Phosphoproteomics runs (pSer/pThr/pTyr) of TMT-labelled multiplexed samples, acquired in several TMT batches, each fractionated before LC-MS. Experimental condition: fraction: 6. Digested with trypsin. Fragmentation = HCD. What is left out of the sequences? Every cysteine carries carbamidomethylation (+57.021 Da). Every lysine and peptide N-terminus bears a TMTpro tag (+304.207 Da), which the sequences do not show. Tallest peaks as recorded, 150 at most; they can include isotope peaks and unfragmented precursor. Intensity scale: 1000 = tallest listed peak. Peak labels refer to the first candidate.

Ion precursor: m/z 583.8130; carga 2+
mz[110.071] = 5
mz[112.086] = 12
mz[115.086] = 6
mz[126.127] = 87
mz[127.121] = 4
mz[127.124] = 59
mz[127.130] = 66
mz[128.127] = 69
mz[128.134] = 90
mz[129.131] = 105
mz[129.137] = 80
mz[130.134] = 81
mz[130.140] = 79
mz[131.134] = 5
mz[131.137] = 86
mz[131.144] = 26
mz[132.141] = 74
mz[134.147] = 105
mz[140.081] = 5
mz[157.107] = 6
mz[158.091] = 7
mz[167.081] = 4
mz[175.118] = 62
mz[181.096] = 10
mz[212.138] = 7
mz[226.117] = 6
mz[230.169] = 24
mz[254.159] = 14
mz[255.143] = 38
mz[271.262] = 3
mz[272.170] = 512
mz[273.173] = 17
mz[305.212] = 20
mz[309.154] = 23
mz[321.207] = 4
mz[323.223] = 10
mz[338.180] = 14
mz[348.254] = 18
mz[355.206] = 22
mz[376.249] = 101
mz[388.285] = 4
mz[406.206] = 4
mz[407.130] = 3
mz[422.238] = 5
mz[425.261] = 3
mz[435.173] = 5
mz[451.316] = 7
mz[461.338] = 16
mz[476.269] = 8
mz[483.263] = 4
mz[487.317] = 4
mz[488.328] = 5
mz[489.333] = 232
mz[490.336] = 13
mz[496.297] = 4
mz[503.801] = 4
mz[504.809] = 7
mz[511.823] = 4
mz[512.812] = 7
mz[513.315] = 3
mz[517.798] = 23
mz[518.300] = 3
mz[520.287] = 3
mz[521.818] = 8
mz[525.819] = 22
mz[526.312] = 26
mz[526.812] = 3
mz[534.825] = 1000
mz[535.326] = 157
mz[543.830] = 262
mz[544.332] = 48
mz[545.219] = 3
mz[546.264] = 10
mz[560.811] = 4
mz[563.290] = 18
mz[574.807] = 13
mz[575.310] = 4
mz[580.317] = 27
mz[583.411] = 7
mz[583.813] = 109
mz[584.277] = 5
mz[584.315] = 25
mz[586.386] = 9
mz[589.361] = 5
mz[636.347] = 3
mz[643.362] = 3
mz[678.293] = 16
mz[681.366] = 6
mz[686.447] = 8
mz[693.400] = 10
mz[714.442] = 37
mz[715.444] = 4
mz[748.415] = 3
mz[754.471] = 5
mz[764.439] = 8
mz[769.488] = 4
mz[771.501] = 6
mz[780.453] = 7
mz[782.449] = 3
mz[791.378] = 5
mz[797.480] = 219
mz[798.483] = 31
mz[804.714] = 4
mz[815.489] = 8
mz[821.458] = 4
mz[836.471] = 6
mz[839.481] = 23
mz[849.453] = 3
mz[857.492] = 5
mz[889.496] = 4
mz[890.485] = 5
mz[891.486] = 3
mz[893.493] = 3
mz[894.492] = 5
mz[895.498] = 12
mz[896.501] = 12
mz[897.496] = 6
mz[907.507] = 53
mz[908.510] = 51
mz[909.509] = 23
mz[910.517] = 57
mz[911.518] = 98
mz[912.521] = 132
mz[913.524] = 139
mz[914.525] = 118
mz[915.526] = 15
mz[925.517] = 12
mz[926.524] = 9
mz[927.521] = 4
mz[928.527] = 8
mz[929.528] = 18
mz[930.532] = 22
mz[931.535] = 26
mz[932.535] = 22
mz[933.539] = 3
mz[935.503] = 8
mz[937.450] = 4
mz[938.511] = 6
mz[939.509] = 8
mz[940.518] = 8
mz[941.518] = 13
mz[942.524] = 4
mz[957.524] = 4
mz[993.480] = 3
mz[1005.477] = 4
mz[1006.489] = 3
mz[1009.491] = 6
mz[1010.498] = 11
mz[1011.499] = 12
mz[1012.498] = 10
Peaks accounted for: 175.118 y(1) +R; 272.170 y(2) +P; 678.293 y(5) +PQT[Phospho]; 791.378 y(6) +L; 376.249 b(1) +A; 489.333 b(2) +L; 586.386 b(3) +P; 714.442 b(4) +Q; 157.107 y(1)-H2O; 158.091 y(1)-NH3; 254.159 y(2)-H2O; 255.143 y(2)-NH3; 355.206 y(3)-H3PO4; 435.173 y(3)-H2O; 483.263 y(4)-H3PO4; 580.317 y(5)-H3PO4; 693.400 y(6)-H3PO4; 797.480 b(5)-H3PO4; 348.254 a(1); 461.338 a(2); 686.447 a(4); 534.825 precursor-H3PO4++; 574.807 precursor-H2O++; 583.813 precursor++; 226.117 int. PQ; 407.130 int. PQT[Phospho]; 112.086 immonium R-NH3; 305.212 cleaved tag; 126.127 reporter; 127.121 reporter; 127.124 reporter; 127.130 reporter; 128.127 reporter; 128.134 reporter; 129.131 reporter; 129.137 reporter; 130.134 reporter; 130.140 reporter; 131.134 reporter; 131.137 reporter; 131.144 reporter; 132.141 reporter; 134.147 reporter; 273.173 y(2) iso1; 490.336 b(2) iso1; 535.326 precursor-H3PO4++ iso1; 575.310 precursor-H2O++ iso1; 584.315 precursor++ iso1; 715.444 b(4) iso1; 798.483 b(5)-H3PO4 iso1
Peptide matches: {"ALPQT[Phospho]PR": "99%"}
Chemical formula: C42[13C]7H85N12[15N]2O16P
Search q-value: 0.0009
Order not fixed by the main ion series: none